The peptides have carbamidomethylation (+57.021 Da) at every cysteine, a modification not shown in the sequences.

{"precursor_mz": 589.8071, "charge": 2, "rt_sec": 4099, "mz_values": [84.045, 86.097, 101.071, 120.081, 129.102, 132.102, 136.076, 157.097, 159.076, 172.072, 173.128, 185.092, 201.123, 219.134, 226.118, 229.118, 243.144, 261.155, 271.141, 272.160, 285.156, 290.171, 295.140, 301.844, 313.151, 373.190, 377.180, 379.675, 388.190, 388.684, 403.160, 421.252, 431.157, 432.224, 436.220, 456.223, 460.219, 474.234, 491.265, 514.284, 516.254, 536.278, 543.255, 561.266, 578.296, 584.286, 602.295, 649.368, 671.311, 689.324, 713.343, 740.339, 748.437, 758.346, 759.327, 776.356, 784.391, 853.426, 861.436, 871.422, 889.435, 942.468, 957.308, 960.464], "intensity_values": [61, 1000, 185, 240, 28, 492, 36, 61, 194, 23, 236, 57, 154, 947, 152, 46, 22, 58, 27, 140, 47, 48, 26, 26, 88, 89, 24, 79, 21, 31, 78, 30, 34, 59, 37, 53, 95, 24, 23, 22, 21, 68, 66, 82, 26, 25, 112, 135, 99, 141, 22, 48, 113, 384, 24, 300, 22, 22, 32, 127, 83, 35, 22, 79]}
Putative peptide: SPQFTQSLASL
Probability correct: 0.99
Lower-ranked matches: none in contention
Error: +1.5 ppm
Cleavages seen: 9 of 10
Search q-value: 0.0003
Protein's organism: Sordaria macrospora
Cleavage: one end was not made by the enzyme
Peaks accounted for:
ion	m/z
y1	132.102
y2	219.134
y3	290.171
b2	185.092
b3	313.151
b4	460.219
b5	561.266
b6	689.324
b7	776.356
b8	889.435
y2-H2O	201.123
y3-H2O	272.160
b3-H2O	295.140
b5-H2O	543.255
b6-H2O	671.311
b7-H2O	758.346
b7-NH3	759.327
b8-H2O	871.422
b9-H2O	942.468
a2	157.097
a3	285.156
a4	432.224
AS internal	159.076
PQ internal	226.118
QFT internal	377.180
PQFT internal	474.234
PQFTQ internal	602.295
imm Q-NH3	84.045
imm L/I	86.097
imm Q	101.071
imm F	120.081

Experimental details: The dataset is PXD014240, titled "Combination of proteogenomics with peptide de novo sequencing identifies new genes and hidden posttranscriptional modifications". This sample is of Sordaria macrospora origin. The peptides result from digestion with trypsin.